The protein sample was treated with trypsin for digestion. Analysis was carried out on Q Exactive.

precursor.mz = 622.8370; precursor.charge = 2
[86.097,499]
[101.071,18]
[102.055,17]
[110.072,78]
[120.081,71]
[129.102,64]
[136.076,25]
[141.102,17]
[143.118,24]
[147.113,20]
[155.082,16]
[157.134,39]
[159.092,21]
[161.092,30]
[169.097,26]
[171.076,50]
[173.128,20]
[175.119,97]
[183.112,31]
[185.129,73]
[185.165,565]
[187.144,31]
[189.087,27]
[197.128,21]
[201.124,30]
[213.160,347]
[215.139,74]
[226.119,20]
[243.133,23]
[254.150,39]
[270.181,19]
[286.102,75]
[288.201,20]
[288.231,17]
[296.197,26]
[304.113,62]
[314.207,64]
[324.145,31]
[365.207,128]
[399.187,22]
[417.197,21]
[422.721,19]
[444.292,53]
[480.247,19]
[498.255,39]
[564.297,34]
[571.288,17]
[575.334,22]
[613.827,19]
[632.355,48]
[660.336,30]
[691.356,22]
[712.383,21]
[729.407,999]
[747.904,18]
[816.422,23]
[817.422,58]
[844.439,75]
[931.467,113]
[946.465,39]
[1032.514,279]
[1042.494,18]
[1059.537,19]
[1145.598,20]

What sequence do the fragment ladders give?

Taking the precursor at m/z 622.8370 with its charge of 2+, we get a neutral mass of 1243.659 Da.

y fragments, read from the C-terminus, starting with one water and one proton (19.018):
y1 175.119: +156.101 = R
y2 288.201: +113.082 = L/I
y(n) 444.292: +156.091 = perhaps R, or G + V (order unknown)
y(n) 575.334: +131.042 = M
y(n) 632.355: +57.021 = G
y(n) 729.407: +97.052 = P
y(n) 844.439: +115.032 = D
y(n) 931.467: +87.028 = S
y(n) 1032.514: +101.047 = T
y(n) 1145.598: +113.084 = L/I
How far from the last y ion to MH+? 99.07 = V

Reading from the N-terminal end, the b series starts at a proton (1.007):
b2 213.160: +212.153 = perhaps L/I + V (order unknown)
b3 314.207: +101.047 = T

Combined: VLTSDPGM(156.091 Da)LR. These steps give only the mass of each gap. Read L as L or I.

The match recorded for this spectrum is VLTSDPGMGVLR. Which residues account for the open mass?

GV weighs 156.090, for the gap of 156.091.
Its calculated mass is 1243.659 Da, and the precursor gives 1243.659.

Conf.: 0.99
Peak annotations:
175.119	y1
288.201	y2
444.292	y4
575.334	y5
632.355	y6
729.407	y7
365.207	y7²⁺
844.439	y8
422.721	y8²⁺
931.467	y9
1032.514	y10
1145.598	y11
213.160	b2
314.207	b3
712.383	y7-NH3
564.297	y11-H2O²⁺
296.197	b3-H2O
498.255	b5-H2O
185.165	a2
613.827	prec-H2O²⁺
155.082	internal PG
161.092	internal TS-CO
171.076	internal TS-H2O
187.144	internal LT-CO
189.087	internal TS
197.128	internal LT-H2O
215.139	internal LT
270.181	internal GVL
286.102	internal TSD-H2O
304.113	internal TSD
417.197	internal LTSD
86.097	L/I immonium